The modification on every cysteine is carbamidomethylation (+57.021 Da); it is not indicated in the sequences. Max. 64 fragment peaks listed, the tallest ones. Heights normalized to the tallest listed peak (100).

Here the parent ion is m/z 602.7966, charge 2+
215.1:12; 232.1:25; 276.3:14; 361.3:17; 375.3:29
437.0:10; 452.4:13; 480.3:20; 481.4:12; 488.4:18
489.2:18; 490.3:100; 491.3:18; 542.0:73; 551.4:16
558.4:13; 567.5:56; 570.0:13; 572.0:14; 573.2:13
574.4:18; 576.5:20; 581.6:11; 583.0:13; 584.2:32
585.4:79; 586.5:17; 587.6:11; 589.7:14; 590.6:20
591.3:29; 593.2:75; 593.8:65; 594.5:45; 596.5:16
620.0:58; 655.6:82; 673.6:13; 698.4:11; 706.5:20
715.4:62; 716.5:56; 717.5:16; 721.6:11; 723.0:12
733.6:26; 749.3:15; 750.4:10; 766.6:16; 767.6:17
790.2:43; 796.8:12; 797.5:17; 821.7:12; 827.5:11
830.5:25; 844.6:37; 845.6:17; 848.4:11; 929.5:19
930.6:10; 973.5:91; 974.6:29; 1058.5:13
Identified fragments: 490.3 [y4] | 973.5 [y8] | 593.8 [p-H2O²⁺] | 715.4 [b6] | 567.5 [y9²⁺] | 716.5 [y6] | 844.6 [y7] | 974.6 [y8 M+1] | 375.3 [y3] | 232.1 [b2] | 830.5 [b7] | 929.5 [b8] | 489.2 [b4] | 491.3 [y4 M+1] | 361.3 [b3] | 845.6 [y7 M+1] | 717.5 [y6 M+1] | 276.3 [y2] | 1058.5 [b9] | 698.4 [b6-NH3] | 827.5 [y7-NH3] | 930.6 [b8 M+1]
Possible identities:
1) ACEQLIDVEK, 0.99
Mods: only the fixed ones
Chemical formula: C50H85N13O19S
Calculated mass: 1203.5805 Da
Precursor mass error: -1.6 ppm
Matched intensity: 42%
Bond coverage: 8 of 9
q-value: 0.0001
Measured neutral mass: 1203.579 Da
Order taken from the database: none

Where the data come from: Sampled organism(s): Magallana gigas. Sample conditions: material: gill mitochondria; extract: phosphoprotein-enriched mitochondrial proteins. Cleaved with trypsin. The fragment scans are low resolution (about ±0.5 m/z).